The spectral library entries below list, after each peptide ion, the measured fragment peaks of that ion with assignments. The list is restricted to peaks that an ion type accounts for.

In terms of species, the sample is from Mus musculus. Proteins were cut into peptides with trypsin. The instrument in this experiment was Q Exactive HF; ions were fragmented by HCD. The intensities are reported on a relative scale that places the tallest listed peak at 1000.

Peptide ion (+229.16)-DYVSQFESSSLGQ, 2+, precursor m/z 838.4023
- 102.056 73 (E immonium)
- 120.081 496 (F immonium)
- 147.077 327 (y(1))
- 187.072 182 (y(2)-NH3)
- 204.098 389 (y(2))
- 230.170 74 (whole tag)
- 277.119 189 (int(FE))
- 317.183 83 (y(3))
- 345.197 106 (b(1))
- 346.141 65 (int(FES-H2O))
- 364.150 63 (int(FES))
- 508.261 211 (b(2))
- 579.334 63 (a(3))
- 607.329 587 (b(3))
- 676.350 86 (b(4)-H2O)
- 694.361 313 (b(4))
- 794.426 98 (a(5))
- 804.409 188 (b(5)-H2O)
- 822.426 1000 (b(5))
- 941.490 98 (a(6))
- 969.488 434 (b(6))
- 1098.531 391 (b(7))
- 1167.552 68 (b(8)-H2O)
- 1185.566 148 (b(8))
- 1254.586 76 (b(9)-H2O)
- 1272.595 68 (b(9))
- 1341.618 234 (b(10)-H2O)
- 1359.625 88 (b(10))
Match confidence: almost certain, 99%

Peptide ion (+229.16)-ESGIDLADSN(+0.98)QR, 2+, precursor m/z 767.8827
- 157.109 15 (y(1)-H2O)
- 175.119 75 (y(1))
- 230.170 52 (whole tag)
- 285.167 34 (y(2)-H2O)
- 286.151 55 (y(2)-NH3)
- 303.178 1000 (y(2))
- 331.218 23 (a(1))
- 359.213 66 (b(1))
- 400.195 22 (y(3)-H2O)
- 418.205 20 (y(3))
- 446.245 32 (b(2))
- 503.267 40 (b(3))
- 505.237 160 (y(4))
- 588.356 26 (a(4))
- 616.351 61 (b(4))
- 731.378 288 (b(5))
- 759.375 15 (p-NH3++)
- 804.386 58 (y(7))
- 844.462 62 (b(6))
- 915.499 46 (b(7))
- 1030.526 218 (b(8))
- 1117.563 23 (b(9))
- 1176.551 22 (y(11))
- 1214.573 19 (b(10)-H2O)
- 1232.586 343 (b(10))
Match confidence: almost certain, 99%

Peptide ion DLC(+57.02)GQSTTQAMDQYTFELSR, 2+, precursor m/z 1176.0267
- 104.053 511 (M immonium)
- 133.043 995 (C(cam) immonium)
- 175.119 607 (y(1))
- 262.151 500 (y(2))
- 346.119 987 (int(C(+57.02)GQ))
- 375.134 558 (int(MDQ))
- 375.236 660 (y(3))
- 389.150 635 (b(3))
- 504.279 542 (y(4))
- 752.395 750 (y(6))
- 915.457 577 (y(7))
- 1043.517 938 (y(8))
- 1158.541 1000 (y(9))
- 1289.587 881 (y(10))
- 1360.623 992 (y(11))
- 1488.682 461 (y(12))
- 1589.724 501 (y(13))
Match confidence: highly likely, 90%

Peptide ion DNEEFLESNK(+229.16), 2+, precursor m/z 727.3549
- 102.056 65 (E immonium)
- 120.081 121 (F immonium)
- 213.050 112 (b(2)-NH3)
- 230.077 426 (b(2))
- 230.170 312 (whole tag)
- 241.082 72 (int(EE-H2O))
- 244.093 63 (int(NE))
- 259.092 122 (int(EE))
- 277.118 58 (int(EF))
- 342.093 169 (b(3)-NH3)
- 359.120 314 (b(3))
- 376.276 468 (y(1))
- 406.161 76 (int(EEF))
- 470.152 65 (b(4)-H2O)
- 471.134 170 (b(4)-NH3)
- 488.162 196 (b(4))
- 490.319 300 (y(2))
- 577.351 960 (y(3))
- 635.229 60 (b(5))
- 688.385 151 (y(4)-H2O)
- 689.370 75 (y(4)-NH3)
- 706.393 1000 (y(4))
- 819.478 664 (y(5))
- 966.545 448 (y(6))
- 1095.588 159 (y(7))
Match confidence: almost certain, 99%

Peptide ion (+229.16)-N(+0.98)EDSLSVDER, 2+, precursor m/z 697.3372
- 158.092 29 (y(1)-NH3)
- 175.119 256 (y(1))
- 230.170 83 (whole tag)
- 286.151 33 (y(2)-H2O)
- 287.135 34 (y(2)-NH3)
- 304.162 1000 (y(2))
- 345.198 101 (b(1))
- 402.162 31 (y(3)-NH3)
- 446.246 28 (a(2))
- 474.240 58 (b(2))
- 589.267 281 (b(3))
- 676.297 79 (b(4))
- 688.329 60 (p-H2O++)
- 761.388 35 (a(5))
- 789.383 124 (b(5))
- 805.406 166 (y(7))
- 858.404 68 (b(6)-H2O)
- 876.415 133 (b(6))
- 920.433 34 (y(8))
- 957.475 33 (b(7)-H2O)
- 975.485 39 (b(7))
- 1049.476 57 (y(9))
- 1072.500 28 (b(8)-H2O)
- 1090.511 605 (b(8))
- 1219.550 51 (b(9))
Match confidence: almost certain, 99%